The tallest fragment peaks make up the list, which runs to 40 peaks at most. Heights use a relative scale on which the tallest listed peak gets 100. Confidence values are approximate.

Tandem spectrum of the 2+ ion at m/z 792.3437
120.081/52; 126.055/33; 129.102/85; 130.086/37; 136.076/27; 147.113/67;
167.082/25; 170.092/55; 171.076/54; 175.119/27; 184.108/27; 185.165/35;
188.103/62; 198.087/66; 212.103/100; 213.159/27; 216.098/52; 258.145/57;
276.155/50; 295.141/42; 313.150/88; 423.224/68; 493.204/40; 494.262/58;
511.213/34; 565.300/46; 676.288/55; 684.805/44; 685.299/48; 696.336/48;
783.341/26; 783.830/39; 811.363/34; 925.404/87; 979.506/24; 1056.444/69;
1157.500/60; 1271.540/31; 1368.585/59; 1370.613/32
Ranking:
1. QSPNTMNDMAAFEK (99%)
Molecular formula: C65H102N18O24S2 | Cleavages seen: 12 of 13 | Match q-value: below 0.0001 | Source protein: Ubiquinol oxidase subunit 2 (A6E75_06650, A0A2T9Q8H7) | Residues the ladder does not order: Q1-S2
Peak annotations: 120.08 = immonium F, 129.10 = y1-H2O+, 130.09 = y1-NH3+, 147.11 = y1+, 184.11 = int(PN-CO), 188.10 = a2+, 198.09 = b2-H2O+, 212.10 = int(PN), 216.10 = b2+, 258.15 = y2-H2O+, 276.16 = y2+, 295.14 = b3-H2O+, 313.15 = b3+, 423.22 = y3+, 494.26 = y4+, 511.21 = b5-NH3+, 565.30 = y5+, 676.29 = y12-NH3++, 684.81 = y12++, 696.34 = y6+, 783.34 = precursor-H2O++, 783.83 = precursor-NH3++, 811.36 = y7+, 925.40 = y8+, 1056.44 = y9+, 1157.50 = y10+, 1271.54 = y11+, 1368.59 = y12+

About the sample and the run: The sample is from Salmonella enterica subsp. enterica serovar Cerro. The sample: strain: Cerro 87; material: cell lysate pull-down; medium: LB; treatment: PT-modified DNA probe B12 pull-down. Digested with trypsin. Tandem mass spectra were obtained on Q Exactive.